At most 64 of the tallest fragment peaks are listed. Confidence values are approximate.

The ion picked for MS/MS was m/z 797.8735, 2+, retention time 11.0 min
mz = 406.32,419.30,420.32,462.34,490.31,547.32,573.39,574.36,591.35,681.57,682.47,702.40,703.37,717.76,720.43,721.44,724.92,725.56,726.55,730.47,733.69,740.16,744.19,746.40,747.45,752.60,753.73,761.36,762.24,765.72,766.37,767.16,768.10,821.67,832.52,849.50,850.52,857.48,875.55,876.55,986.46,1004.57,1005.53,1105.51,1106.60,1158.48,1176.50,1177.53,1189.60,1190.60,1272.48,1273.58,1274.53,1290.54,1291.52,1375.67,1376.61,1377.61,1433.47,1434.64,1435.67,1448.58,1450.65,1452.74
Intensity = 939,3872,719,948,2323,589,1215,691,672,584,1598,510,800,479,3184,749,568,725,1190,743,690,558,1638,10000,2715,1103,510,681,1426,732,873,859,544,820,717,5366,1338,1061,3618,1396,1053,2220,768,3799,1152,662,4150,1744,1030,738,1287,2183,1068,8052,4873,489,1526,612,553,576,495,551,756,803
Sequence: (+304.21)-NATEEPNEC(+57.02)AR (confidence 0.99)
Molecular formula: C56[13C]7H103N20[15N]O25S; Monoisotopic mass: 1593.7360 Da; Precursor error: -2.2 ppm; Bond coverage: 6 of 10; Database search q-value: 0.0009; Protein match: Ral GTPase-activating protein subunit alpha-2 (Ralgapa2, P86411); Residues: 1147-1157; Order not fixed by the main ion series: P6-E8, C9-R11
Peak labels: 406.32 y(3); 419.30 b(1); 420.32 b(1) isotope; 462.34 a(2); 490.31 b(2); 573.39 b(3)-H2O; 591.35 b(3); 702.40 b(4)-H2O; 703.37 b(4)-NH3; 720.43 b(4); 721.44 b(4) isotope; 746.40 y(6); 747.45 y(6) isotope; 832.52 b(5)-NH3; 849.50 b(5); 850.52 b(5) isotope; 857.48 y(7)-H2O; 875.55 y(7); 876.55 y(7) isotope; 986.46 y(8)-H2O; 1004.57 y(8); 1005.53 y(8) isotope; 1105.51 y(9); 1106.60 y(9) isotope; 1158.48 y(10)-H2O; 1176.50 y(10); 1177.53 y(10) isotope; 1189.60 b(8); 1190.60 b(8) isotope

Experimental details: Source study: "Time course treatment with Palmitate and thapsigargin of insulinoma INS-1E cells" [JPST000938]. Sample organism: Rattus rattus. The protease used was trypsin. Spectra from LTQ Orbitrap Velos, fragmentation method CID. MS2 resolution: low (0.5 m/z tolerance).